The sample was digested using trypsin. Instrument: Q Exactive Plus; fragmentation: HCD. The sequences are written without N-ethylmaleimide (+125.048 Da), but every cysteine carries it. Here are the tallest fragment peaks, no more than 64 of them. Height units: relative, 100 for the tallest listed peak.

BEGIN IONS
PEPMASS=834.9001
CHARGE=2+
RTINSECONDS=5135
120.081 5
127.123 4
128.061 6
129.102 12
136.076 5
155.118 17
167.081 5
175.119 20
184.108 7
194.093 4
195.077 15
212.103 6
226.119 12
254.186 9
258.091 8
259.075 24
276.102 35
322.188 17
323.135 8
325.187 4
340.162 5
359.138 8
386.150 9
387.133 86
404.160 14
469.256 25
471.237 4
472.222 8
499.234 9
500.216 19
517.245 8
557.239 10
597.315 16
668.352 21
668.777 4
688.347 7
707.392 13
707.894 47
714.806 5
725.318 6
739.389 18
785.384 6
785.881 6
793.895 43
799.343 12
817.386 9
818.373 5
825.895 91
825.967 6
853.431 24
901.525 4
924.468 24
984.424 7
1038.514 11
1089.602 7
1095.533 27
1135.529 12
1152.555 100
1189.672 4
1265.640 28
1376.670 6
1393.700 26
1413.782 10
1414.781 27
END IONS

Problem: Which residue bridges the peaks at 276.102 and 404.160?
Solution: Observed 128.058, residue mass 128.059, matched to glutamine (Q).

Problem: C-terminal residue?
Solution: Arginine (R).

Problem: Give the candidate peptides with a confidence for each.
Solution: QM[Oxidation]QLGGNANAAQFFR - 99%

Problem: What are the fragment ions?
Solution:
y11: 1152.555
precursor-H2O^2+: 825.895
b3-NH3: 387.133
b2: 276.102
y12: 1265.640
y10: 1095.533
y13: 1393.700
y3: 469.256
y7: 853.431
y8: 924.468
b2-NH3: 259.075
y5: 668.352
y1: 175.119
b4-NH3: 500.216
y6: 739.389
y2: 322.188
y4: 597.315
b3: 404.160
y11-NH3: 1135.529
b8-NH3: 799.343
y9: 1038.514
b5-NH3: 557.239
b4-H2O: 499.234
b3-H2O: 386.150
b2-H2O: 258.091
b4: 517.245
b10-NH3: 984.424
y13-NH3: 1376.670
b2-CH4SO: 212.103
imm. F: 120.081
b3-CH4SO: 340.162